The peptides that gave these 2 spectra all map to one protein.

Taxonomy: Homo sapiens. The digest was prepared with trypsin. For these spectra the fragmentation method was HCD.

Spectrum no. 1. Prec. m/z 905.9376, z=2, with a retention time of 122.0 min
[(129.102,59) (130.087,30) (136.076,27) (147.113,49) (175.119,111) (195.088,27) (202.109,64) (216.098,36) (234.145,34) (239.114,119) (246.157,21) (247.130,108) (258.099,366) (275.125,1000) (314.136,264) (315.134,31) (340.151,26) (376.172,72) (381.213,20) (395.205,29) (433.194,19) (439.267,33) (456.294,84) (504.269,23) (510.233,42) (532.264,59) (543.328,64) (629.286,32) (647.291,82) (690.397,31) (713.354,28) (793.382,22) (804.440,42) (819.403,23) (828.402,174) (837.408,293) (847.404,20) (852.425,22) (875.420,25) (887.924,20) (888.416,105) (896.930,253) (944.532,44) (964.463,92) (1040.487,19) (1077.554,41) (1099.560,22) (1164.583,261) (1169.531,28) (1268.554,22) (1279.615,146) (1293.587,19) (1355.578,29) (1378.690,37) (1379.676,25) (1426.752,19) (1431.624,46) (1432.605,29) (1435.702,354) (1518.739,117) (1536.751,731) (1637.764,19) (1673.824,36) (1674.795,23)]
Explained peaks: 175.119: y1 +R; 246.157: y2 +A; 456.294: y4 +PL; 543.328: y5 +S; 690.397: y6 +F; 804.440: y7 +N; 964.463: y8 +C[+57.0215]; 1077.554: y9 +L; 1164.583: y10 +S; 1279.615: y11 +D; 1378.690: y12 +V; 1435.702: y13 +G; 1536.751: y14 +T; 1673.824: y15 +H; 837.408: y15++; 275.125: b2 +HH; 376.172: b3 +T; 433.194: b4 +G; 532.264: b5 +V; 647.291: b6 +D; 847.404: b8 +SL; 1268.554: b11 +C[+57.0215]NF; 1355.578: b12 +S; 439.267: y4-NH3; 1518.739: y14-H2O; 828.402: y15-H2O++; 629.286: b6-H2O; 247.130: a2; 504.269: a5; 896.930: precursor-H2O++; 239.114: internal HT; 395.205: internal HTGV
Possible peptides: {"HHTGVDSLC[+57.0215]NFSPLAR": "99%"}

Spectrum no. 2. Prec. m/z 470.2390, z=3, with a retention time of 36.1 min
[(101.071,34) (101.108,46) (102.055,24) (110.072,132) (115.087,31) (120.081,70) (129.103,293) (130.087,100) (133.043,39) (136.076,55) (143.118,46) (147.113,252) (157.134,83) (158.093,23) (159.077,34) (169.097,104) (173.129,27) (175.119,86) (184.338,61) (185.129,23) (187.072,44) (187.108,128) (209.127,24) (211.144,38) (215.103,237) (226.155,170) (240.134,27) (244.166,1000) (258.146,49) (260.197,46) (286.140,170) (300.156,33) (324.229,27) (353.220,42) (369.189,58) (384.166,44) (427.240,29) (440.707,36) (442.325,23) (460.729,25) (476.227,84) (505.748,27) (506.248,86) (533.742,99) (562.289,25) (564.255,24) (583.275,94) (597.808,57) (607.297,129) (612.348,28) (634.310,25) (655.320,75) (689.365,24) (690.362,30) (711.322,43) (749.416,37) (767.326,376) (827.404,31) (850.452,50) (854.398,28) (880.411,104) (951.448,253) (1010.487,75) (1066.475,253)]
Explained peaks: 147.113: y1 +K; 244.166: y2 +P; 612.348: y5 +RPD; 850.452: y7 +TH; 1010.487: y8 +C[+57.0215]; 505.748: y8++; 562.289: y9++ +I; 597.808: y10++ +A; 655.320: y11++ +D; 215.103: b2 +VD; 286.140: b3 +A; 583.275: b10++; 129.103: y1-H2O; 130.087: y1-NH3; 226.155: y2-H2O; 187.108: a2; 258.146: a3; 157.134: internal AI-CO; 159.077: internal DA-CO; 185.129: internal AI; 187.072: internal DA; 300.156: internal DAI; 369.189: internal RPD; 506.248: internal HRPD; 101.108: imm. K; 110.072: imm. H; 133.043: imm. C(cam)
Possible peptides: {"VDAIC[+57.0215]THRPDPK": "99%"}

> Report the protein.
Mucin-16 (MUC16, Q8WXI7).